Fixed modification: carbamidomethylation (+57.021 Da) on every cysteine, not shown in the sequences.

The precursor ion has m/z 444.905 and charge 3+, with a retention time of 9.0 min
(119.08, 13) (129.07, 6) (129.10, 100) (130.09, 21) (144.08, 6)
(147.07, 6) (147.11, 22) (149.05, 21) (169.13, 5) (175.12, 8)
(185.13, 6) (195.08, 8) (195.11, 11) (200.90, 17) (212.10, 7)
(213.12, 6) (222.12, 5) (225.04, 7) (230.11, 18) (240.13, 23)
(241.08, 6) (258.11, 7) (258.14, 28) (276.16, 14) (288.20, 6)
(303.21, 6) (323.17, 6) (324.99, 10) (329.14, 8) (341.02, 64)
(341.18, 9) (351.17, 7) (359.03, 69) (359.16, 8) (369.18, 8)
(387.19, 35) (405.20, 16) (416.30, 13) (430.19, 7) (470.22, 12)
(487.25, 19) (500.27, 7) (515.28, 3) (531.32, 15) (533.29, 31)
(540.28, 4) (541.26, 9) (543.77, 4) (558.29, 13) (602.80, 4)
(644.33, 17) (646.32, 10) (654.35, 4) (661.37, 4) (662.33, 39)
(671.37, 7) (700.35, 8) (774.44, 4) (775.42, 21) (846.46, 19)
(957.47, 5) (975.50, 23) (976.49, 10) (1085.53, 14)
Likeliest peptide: KTQEALEKEEK, confident, 99%
Formula: C56H97N15O22; Share of listed intensity explained: 58%; Residues whose order the peaks leave open: T2-Q3
Explained peaks:
- y_1-H2O, 129.10
- y_5, 662.33
- y_3-H2O, 387.19
- y_4, 533.29
- y_2-H2O, 258.14
- y_8, 975.50
- y_1, 147.11
- y_6, 775.42
- y_1-NH3, 130.09
- b_4, 487.25
- y_7, 846.46
- int. TQ, 230.11
- y_5-H2O, 644.33
- y_3, 405.20
- y_2, 276.16
- b_5, 558.29
- b_4-NH3, 470.22
- b_3-NH3, 341.18
- b_5-NH3, 541.26
- int. QEA, 329.14
- int. TQE, 359.16
- b_6, 671.37
- int. TQ-H2O, 212.10
- int. TQEA, 430.19
- int. QE, 258.11
- int. LEKE, 500.27
- b_2-NH3, 213.12
- int. AL, 185.13
- b_6-NH3, 654.35
- b_5-H2O, 540.28
- y_9-NH3^2, 543.77
- y_10^2, 602.80
- y_4-H2O, 515.28

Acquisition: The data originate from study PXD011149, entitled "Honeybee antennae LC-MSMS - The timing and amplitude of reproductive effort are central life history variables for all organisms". Taxonomy: Apis mellifera. The proteins were cleaved with trypsin. Instrument | Q Exactive.